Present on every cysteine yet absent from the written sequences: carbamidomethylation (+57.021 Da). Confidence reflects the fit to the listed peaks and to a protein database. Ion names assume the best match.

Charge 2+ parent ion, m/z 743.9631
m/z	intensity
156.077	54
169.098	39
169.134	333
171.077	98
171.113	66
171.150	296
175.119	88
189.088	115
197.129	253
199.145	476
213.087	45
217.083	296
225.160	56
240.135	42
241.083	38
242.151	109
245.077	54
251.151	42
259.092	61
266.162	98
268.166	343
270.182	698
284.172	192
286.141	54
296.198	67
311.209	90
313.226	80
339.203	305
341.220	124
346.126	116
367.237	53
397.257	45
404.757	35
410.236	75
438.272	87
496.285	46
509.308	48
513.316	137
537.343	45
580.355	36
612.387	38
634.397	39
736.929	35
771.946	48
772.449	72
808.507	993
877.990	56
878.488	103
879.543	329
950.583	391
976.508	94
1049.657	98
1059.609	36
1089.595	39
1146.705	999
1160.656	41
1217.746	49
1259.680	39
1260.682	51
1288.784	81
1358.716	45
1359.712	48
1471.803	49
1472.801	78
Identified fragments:
mz,ion
175.119,y1 +R
513.316,y5
612.387,y6 +V
808.507,y8 +PV
404.757,y8(2+)
879.543,y9 +A
950.583,y10 +A
1049.657,y11 +V
1146.705,y12 +P
1217.746,y13 +A
1288.784,y14 +A
199.145,b2 +VV
270.182,b3 +A
341.220,b4 +A
438.272,b5 +P
537.343,b6 +V
496.285,y5-NH3
171.150,a2
313.226,a4
169.098,internal AP
169.134,internal PV-CO
171.113,internal VA
197.129,internal PV
240.135,internal AAP
242.151,internal VAA
268.166,internal APV
296.198,internal PVV
339.203,internal VAAP
367.237,internal APVV
What it could be: {"VVAAPVAAPVVPVAAR": "99%"}
Elemental formula: C69H119N19O17
Calculated monoisotopic mass: 1485.9031 Da
Cleavages seen: 10 of 15
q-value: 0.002
Protein's organism: Bombyx mori
Precursor neutral mass: 1485.912 Da
Order not shown by the fragments: P9-V10, P12-A15

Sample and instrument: Sample species: Bombyx mori. The peptides come from proteins digested with trypsin. Fragment spectra were generated by HCD and measured on Orbitrap Exploris 480.